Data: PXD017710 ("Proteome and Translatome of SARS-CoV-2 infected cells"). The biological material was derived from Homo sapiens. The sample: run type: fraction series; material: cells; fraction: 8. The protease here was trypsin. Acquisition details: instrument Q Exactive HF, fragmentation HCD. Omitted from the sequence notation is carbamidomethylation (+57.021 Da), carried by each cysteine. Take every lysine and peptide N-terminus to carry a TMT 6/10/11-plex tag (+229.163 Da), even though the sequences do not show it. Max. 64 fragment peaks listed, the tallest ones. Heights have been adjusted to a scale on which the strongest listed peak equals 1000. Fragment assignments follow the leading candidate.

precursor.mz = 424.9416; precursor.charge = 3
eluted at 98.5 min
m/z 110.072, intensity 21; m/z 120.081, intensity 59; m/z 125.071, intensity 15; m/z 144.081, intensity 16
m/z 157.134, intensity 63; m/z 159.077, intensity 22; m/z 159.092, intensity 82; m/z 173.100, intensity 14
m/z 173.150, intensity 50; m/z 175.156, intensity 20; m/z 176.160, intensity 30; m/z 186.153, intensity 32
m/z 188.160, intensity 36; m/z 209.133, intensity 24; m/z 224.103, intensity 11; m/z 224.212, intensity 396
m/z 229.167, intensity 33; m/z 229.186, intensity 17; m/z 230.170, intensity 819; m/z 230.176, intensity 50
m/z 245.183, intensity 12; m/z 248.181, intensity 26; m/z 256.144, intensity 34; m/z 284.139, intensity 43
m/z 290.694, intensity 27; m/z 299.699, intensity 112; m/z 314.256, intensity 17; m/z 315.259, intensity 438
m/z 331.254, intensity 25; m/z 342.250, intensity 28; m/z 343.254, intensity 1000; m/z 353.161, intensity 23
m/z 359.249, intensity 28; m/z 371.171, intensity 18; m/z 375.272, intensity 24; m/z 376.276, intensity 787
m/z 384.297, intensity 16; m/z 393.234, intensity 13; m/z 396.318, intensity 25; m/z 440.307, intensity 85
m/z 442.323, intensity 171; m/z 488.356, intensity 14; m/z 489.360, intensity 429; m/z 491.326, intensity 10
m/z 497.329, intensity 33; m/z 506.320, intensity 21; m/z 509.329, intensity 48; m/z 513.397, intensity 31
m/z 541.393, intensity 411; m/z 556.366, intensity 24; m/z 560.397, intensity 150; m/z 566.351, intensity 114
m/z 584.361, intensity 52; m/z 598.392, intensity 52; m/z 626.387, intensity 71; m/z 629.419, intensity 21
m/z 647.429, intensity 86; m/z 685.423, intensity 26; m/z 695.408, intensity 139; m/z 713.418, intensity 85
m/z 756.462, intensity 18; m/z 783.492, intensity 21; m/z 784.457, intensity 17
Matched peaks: 376.276 [y(1) +K] | 489.360 [y(2) +L] | 245.183 [y(2)(2+)] | 560.397 [y(3) +A] | 647.429 [y(4) +S] | 343.254 [b(1) +I] | 440.307 [b(2) +P] | 626.387 [b(3) +W] | 713.418 [b(4) +S] | 784.457 [b(5) +A] | 359.249 [y(1)-NH3] | 629.419 [y(4)-H2O] | 695.408 [b(4)-H2O] | 315.259 [a(1)] | 598.392 [a(3)] | 685.423 [a(4)] | 756.462 [a(5)] | 159.077 [internal SA] | 256.144 [internal PW-CO] | 284.139 [internal PW] | 353.161 [internal PWS-H2O] | 371.171 [internal PWS] | 159.092 [Imm-W] | 230.170 [tag ion]
First choice: IPWSALK, high
Mods: only the fixed ones
Monoisotopic mass: 1271.8007 Da
Precursor mass error: +1.8 ppm
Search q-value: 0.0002
Protein: Cytoplasmic dynein 1 heavy chain 1 (DYNC1H1, Q14204)
Species: Homo sapiens
Residues the ladder does not order: none